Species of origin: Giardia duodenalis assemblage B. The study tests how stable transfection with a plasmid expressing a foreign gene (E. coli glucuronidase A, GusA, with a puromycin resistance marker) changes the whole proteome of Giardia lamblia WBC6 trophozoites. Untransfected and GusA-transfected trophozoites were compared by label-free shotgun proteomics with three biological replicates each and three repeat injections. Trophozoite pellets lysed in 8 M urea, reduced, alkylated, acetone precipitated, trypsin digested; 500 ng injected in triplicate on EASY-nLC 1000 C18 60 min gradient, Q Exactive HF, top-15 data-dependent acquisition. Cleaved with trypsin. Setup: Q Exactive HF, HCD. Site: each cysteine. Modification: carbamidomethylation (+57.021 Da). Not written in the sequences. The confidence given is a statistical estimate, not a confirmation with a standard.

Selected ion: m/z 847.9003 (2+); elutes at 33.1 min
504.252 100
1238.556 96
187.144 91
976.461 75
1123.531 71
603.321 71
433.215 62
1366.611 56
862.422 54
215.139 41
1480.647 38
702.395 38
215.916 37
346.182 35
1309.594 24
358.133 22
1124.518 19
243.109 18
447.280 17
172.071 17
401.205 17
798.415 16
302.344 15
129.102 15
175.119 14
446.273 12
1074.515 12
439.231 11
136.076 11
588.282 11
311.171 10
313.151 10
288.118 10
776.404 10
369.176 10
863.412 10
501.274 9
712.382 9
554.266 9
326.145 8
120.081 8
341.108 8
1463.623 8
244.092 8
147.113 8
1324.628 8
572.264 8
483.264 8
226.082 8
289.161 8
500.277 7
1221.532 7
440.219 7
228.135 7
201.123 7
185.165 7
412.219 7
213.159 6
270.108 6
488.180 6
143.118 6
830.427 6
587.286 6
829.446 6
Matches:
#1 TLNGADFNCVVASGGGR - very high
Monoisotopic mass: 1693.7842 Da | Explained intensity: 73% | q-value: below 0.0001 | Species: Giardia duodenalis
Fragment matches:
120.081 → Imm-F
172.071 → internal NG
175.119 → y1
187.144 → a2
215.139 → b2
228.135 → internal LN
243.109 → internal NGA
244.092 → internal GAD
289.161 → y3
311.171 → b3-H2O
346.182 → y4
358.133 → internal NGAD
369.176 → b4-NH3
433.215 → y5
439.231 → b5-H2O
440.219 → b5-NH3
504.252 → y6
572.264 → b6
603.321 → y7
702.395 → y8
862.422 → y9
976.461 → y10
1123.531 → y11
1221.532 → y12-NH3
1238.556 → y12
1309.594 → y13
1366.611 → y14
1463.623 → y15-NH3
1480.647 → y15